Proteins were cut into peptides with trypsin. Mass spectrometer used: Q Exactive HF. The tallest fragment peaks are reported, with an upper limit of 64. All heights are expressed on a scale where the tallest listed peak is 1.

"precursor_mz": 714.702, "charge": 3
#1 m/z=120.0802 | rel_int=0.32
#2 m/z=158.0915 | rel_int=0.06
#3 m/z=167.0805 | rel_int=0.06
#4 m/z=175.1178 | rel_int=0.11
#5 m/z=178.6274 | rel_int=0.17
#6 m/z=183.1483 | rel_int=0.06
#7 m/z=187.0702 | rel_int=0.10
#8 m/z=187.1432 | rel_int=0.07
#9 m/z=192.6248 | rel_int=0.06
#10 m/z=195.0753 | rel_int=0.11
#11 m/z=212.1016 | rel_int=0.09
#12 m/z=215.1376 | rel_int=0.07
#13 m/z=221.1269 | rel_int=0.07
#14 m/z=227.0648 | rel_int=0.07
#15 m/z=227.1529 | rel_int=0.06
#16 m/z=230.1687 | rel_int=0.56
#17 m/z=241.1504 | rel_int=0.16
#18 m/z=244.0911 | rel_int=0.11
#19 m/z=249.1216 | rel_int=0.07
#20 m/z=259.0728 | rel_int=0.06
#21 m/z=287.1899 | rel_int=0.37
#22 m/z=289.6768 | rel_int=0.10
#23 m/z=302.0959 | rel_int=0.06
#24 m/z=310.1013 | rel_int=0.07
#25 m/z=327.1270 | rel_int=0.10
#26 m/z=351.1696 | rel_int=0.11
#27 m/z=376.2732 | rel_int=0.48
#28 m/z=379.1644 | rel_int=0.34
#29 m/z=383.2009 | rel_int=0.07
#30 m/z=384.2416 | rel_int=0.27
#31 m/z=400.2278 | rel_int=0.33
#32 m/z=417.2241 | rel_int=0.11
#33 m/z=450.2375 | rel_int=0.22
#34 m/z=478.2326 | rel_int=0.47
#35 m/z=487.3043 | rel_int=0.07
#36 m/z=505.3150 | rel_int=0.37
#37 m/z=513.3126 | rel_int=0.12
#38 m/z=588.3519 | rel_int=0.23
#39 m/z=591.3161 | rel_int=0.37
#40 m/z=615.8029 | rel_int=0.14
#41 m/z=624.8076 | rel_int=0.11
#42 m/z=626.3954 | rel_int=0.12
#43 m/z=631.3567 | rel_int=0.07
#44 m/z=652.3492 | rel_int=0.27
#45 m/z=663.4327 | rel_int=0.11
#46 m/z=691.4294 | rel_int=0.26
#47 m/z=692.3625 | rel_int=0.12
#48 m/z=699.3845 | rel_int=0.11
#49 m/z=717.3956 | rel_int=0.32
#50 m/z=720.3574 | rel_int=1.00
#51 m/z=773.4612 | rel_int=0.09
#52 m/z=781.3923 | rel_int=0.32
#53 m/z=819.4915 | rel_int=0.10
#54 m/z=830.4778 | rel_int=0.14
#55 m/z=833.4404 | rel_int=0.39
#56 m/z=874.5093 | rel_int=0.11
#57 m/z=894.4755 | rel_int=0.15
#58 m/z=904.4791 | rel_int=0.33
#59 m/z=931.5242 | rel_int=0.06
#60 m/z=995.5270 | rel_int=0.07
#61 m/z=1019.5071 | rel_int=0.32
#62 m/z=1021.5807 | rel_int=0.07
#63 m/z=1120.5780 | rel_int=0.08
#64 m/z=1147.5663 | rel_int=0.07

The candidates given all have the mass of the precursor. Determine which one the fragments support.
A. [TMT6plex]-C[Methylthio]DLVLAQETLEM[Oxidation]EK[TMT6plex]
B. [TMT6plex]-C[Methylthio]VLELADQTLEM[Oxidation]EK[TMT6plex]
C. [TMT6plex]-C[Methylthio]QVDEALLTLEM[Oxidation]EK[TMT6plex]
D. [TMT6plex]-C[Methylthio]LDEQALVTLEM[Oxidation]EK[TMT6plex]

[TMT6plex]-C[Methylthio]VLELADQTLEM[Oxidation]EK[TMT6plex], choice B.

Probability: 99%
Matched peaks: y1 376.2732; y2 505.3150; y3 652.3492; y4 781.3923; y5 894.4755; y6 995.5270; b1 379.1644; b2 478.2326; b3 591.3161; b4 720.3574; b5 833.4404; b6 904.4791; b7 1019.5071; b8 1147.5663; y2-H2O 487.3043; y3-CH4SO 588.3519; y4-CH4SO 717.3956; y5-CH4SO 830.4778; y6-CH4SO 931.5242; a1 351.1696; a2 450.2375; a4 692.3625; int(AD) 187.0702; int(TL-CO) 187.1432; int(TL) 215.1376; int(DQ) 244.0911; cleaved tag 230.1687